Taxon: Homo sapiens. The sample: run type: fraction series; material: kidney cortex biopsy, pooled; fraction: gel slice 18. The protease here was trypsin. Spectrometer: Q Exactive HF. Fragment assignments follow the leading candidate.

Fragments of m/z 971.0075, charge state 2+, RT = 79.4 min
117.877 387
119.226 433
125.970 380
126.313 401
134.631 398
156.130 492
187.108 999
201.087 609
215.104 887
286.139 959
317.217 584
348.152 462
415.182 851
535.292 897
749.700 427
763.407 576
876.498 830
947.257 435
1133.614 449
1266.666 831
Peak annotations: {"y3": 317.217, "y5": 535.292, "y7": 763.407, "y8": 876.498, "y11": 1266.666, "b2": 215.104, "b3": 286.139, "b4": 415.182, "a2": 187.108, "internal-AE": 201.087}
Putative peptide: DVAEFLYQVLIDSMGLK
How sure: near certain, 99%
Next best: -
Modified residues: none; Monoisotopic mass: 1939.9965 Da; Share of listed intensity explained: 65%; Backbone bonds with an ion: 8 of 16; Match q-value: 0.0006; Protein: Signal recognition particle receptor subunit beta (SRPRB, Q9Y5M8); Position in protein: 154-170; Precursor neutral mass: 1940.000 Da; Order not shown by the fragments: D1-V2, F5-L6, Y7-V9, I11-D12, S13-M14, G15-K17